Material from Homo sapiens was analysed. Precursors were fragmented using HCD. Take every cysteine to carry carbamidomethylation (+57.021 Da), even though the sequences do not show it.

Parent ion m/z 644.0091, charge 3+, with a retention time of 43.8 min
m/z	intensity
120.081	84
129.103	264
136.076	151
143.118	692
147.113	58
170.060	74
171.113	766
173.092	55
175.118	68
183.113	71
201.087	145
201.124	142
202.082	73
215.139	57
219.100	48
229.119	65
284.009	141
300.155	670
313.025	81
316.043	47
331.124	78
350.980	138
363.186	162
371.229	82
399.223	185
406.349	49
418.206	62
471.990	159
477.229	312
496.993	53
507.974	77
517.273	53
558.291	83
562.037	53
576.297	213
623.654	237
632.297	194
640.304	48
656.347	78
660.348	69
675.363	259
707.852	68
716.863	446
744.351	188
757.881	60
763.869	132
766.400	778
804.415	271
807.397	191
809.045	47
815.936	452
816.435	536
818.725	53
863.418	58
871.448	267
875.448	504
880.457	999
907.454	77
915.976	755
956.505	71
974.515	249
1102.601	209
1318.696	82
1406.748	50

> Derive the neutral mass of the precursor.
The m/z less the proton mass (1.00728), all multiplied by 3, is 1929.005 Da.

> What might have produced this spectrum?
VAEVVNSEKRLFGRYY (confidence 0.99)

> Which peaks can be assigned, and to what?
Imm-F: 120.081
Imm-Y: 136.076
a2: 143.118
b2: 171.113
internal-AE-CO: 173.092
internal-AE: 201.087
internal-EV-CO: 201.124
internal-NS: 202.082
internal-EV: 229.119
b3: 300.155
internal-NSE: 331.124
a4: 371.229
b4: 399.223
y11-H2O^2: 707.852
y11^2: 716.863
y12-NH3^2: 757.881
y12^2: 766.400
y13^2: 815.936
y13^2 13C: 816.435
y14-H2O^2: 871.448
y14^2: 880.457
y15-NH3^2: 907.454
y15^2: 915.976
b9: 956.505
y7: 974.515
y8: 1102.601
y10: 1318.696

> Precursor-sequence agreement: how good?
The m/z should be 644.0109 in theory, so the error is -2.8 ppm.

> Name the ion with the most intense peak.
That's y14^2 at m/z 880.457, in other words the last 14 residues (EVVNSEKRLFGRYY), charge 2+.